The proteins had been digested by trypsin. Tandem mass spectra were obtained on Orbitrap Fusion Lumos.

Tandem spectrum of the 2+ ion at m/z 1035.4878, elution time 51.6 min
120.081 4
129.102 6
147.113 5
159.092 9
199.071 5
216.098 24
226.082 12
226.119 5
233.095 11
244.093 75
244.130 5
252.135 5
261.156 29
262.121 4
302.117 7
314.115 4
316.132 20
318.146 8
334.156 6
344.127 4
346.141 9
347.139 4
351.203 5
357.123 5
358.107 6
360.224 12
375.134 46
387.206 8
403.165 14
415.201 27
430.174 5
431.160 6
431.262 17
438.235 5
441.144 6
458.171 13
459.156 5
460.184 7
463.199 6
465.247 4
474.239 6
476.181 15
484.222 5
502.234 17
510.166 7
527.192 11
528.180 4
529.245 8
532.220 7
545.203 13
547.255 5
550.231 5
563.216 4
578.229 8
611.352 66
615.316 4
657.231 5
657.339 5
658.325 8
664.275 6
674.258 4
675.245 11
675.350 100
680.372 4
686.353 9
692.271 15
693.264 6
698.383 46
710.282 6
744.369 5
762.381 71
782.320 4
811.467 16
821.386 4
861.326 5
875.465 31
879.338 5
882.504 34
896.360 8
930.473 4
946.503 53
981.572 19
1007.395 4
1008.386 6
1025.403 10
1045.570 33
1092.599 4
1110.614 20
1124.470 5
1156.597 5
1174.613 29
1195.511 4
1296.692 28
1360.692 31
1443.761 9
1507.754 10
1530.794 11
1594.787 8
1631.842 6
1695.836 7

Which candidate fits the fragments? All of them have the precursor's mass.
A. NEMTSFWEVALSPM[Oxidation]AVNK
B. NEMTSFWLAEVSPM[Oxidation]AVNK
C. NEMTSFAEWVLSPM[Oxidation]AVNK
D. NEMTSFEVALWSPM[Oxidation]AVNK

(A)
Number of matched b and y ions: 23 for A, 17 for B, 17 for C and 15 for D.

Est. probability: 0.99
Ion assignments:
  120.081 immonium F
  129.102 y1-H2O
  147.113 y1
  159.092 immonium W
  216.098 a2
  226.082 b2-H2O
  233.095 int. MT
  244.093 b2
  244.130 y2-NH3
  261.156 y2
  316.132 int. WE
  318.146 int. M[Oxidation]AV
  334.156 int. FW
  347.139 a3
  357.123 b3-H2O
  358.107 b3-NH3
  360.224 y3
  375.134 b3
  403.165 int. SPM[Oxidation]A
  415.201 int. WEV
  431.262 y4
  458.171 b4-H2O
  459.156 b4-NH3
  463.199 int. FWE
  465.247 y9-NH3 2+
  476.181 b4
  529.245 int. PM[Oxidation]AVN
  545.203 b5-H2O
  550.231 int. SFWE
  563.216 b5
  611.352 y6-CH4SO
  658.325 y6-NH3
  675.350 y6
  692.271 b6-H2O
  698.383 y7-CH4SO
  710.282 b6
  744.369 y7-H2O
  762.381 y7
  811.467 y8-CH4SO
  875.465 y8
  879.338 b7-NH3
  882.504 y9-CH4SO
  896.360 b7
  946.503 y9
  981.572 y10-CH4SO
  1007.395 b8-H2O
  1008.386 b8-NH3
  1025.403 b8
  1045.570 y10
  1110.614 y11-CH4SO
  1124.470 b9
  1156.597 y11-H2O
  1174.613 y11
  1195.511 b10
  1296.692 y12-CH4SO
  1360.692 y12
  1443.761 y13-CH4SO
  1507.754 y13
  1530.794 y14-CH4SO
  1594.787 y14
  1631.842 y15-CH4SO
  1695.836 y15